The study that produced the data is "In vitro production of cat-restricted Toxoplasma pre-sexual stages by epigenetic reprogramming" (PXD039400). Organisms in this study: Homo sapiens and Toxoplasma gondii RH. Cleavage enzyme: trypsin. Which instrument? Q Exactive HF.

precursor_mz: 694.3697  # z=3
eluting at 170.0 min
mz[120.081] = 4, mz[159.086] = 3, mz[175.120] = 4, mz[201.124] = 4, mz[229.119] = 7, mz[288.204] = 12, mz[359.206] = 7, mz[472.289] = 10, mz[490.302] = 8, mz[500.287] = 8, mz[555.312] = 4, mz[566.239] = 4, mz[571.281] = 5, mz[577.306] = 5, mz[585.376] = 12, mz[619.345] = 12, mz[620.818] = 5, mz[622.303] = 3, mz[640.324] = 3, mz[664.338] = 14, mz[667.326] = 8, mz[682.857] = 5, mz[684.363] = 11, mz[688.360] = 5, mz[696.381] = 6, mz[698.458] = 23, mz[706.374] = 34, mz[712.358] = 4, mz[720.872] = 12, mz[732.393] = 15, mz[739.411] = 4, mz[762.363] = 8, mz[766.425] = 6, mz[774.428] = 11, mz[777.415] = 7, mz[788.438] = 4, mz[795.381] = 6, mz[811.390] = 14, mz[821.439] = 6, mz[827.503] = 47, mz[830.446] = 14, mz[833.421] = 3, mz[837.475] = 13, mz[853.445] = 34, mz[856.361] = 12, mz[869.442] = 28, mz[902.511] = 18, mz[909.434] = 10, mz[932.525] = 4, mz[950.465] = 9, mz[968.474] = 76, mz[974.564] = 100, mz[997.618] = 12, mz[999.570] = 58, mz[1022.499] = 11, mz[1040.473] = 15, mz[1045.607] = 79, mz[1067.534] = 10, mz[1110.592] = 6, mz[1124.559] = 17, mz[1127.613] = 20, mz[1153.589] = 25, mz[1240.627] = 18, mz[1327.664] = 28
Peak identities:
y_1: 175.120
y_2: 288.204
y_10++: 577.306
y_11++: 620.818
y_12++: 664.338
precursor-H2O+++: 688.360
y_13-NH3++: 712.358
y_13++: 720.872
y_6: 732.393
y_14++: 777.415
y_15-NH3++: 833.421
y_7: 869.442
y_10: 1153.589
y_11: 1240.627
y_12: 1327.664
Candidate peptides:
* VAVEELLSSGQVHTVEDLR 99%
Monoisotopic mass: 2080.0800 Da
Intensity explained: 19%
Bond coverage: 9 of 18
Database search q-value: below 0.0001
Measured neutral mass: 2080.087 Da
Order taken from the database: V1-E5, G10-V12, T14-D17
Likely interfering peptide: VEVENLM(ox)EGVDFSETLTR, charge 3, m/z 695.34; its peaks: b_2 229.119, y_4 490.302, y_5 619.345, y_6 706.374, y_7 853.445, y_8 968.474, y_9 1067.534, y_10 1124.559